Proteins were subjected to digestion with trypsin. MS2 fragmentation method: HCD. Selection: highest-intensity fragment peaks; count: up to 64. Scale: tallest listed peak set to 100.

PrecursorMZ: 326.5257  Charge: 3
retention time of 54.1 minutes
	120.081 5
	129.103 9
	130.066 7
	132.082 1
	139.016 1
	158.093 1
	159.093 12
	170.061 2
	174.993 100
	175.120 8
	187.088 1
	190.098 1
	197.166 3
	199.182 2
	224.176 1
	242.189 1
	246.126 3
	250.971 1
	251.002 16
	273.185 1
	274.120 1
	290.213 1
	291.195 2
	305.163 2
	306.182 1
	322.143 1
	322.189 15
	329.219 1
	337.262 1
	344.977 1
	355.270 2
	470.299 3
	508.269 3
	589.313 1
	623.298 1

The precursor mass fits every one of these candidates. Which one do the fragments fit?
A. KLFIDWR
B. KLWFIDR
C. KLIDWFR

It is C, KLIDWFR. How many b and y ions match? 3 for A, 2 for B and 7 for C.

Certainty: confident
Assigned peaks:
y1 175.120
y2 322.189
y3 508.269
y4 623.298
b2 242.189
b3 355.270
b4 470.299
y1-NH3 158.093
y2-NH3 305.163
y3-NH3++ 246.126
b2-H2O 224.176
b3-H2O 337.262
imm. F 120.081
imm. W 159.093